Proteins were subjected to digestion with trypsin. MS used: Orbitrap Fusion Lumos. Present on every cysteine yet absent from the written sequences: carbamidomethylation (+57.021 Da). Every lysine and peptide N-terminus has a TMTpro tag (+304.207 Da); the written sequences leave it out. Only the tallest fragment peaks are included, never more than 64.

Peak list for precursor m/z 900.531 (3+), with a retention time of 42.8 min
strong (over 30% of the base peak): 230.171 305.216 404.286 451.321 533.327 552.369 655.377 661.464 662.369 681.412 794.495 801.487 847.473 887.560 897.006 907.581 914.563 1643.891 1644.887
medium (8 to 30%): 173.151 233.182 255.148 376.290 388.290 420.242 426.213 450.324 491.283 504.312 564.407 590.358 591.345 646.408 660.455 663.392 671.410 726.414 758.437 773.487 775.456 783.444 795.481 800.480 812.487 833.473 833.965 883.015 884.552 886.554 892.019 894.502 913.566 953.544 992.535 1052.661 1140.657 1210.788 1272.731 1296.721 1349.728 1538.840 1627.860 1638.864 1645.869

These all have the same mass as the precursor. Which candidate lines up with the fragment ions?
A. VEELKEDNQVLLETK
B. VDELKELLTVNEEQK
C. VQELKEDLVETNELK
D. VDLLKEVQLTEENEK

A, VEELKEDNQVLLETK.

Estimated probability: 99%
Assignments:
y1: 451.321
y2: 552.369
y3: 681.412
y4: 794.495
y5: 907.581
b1: 404.286
b2: 533.327
b3: 662.369
b4: 775.456
b7++: 726.414
b8++: 783.444
b9++: 847.473
b10++: 897.006
b11++: 953.544
a1: 376.290
cleaved tag: 305.216
Likely also present: AQSPLLPEPLK [z=2] - b2 504.312, y2 564.407, b3 591.345, b5 801.487, y5 887.560, b6 914.563, b8 1140.657